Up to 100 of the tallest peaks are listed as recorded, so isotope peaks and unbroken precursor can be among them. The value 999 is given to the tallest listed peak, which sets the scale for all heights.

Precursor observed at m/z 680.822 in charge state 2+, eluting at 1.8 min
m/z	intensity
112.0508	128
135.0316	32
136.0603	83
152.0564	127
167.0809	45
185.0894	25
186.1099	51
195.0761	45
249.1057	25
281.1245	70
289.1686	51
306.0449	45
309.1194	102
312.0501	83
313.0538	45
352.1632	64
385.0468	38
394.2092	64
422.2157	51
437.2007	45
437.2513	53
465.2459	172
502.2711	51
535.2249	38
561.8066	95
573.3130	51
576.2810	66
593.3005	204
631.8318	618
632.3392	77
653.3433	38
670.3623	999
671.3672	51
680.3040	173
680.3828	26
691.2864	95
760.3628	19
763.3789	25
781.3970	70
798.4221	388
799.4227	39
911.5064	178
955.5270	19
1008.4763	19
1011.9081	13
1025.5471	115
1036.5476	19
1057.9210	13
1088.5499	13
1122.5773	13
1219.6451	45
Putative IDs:
* AS(ph)PNIQPANVNR, 0.99
Modified residues: phosphorylation on S2 | Theoretical neutral mass: 1359.6296 Da | Intensity explained: 66% | Bond coverage: 7 of 11 | Residues whose order the peaks leave open: A1-S2, N9-R12
Fragment ions: 502.2711 (y_4), 573.3130 (y_5 +A), 670.3623 (y_6 +P), 798.4221 (y_7 +Q), 911.5064 (y_8 +I), 1025.5471 (y_9 +N), 561.8066 (y_10++ +P), 691.2864 (b_6), 653.3433 (y_6-NH3), 781.3970 (y_7-NH3), 352.1632 (b_4-H3PO4), 465.2459 (b_5-H3PO4), 593.3005 (b_6-H3PO4), 1088.5499 (b_11-H3PO4), 631.8318 (p-H3PO4++), 632.3392 (p-H3PO4++ isotope), 671.3672 (y_6 isotope), 799.4227 (y_7 isotope)

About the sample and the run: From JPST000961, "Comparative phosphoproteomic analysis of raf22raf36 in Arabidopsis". Taxon: Arabidopsis thaliana. Protein cleavage by trypsin. The data come from TripleTOF 5600.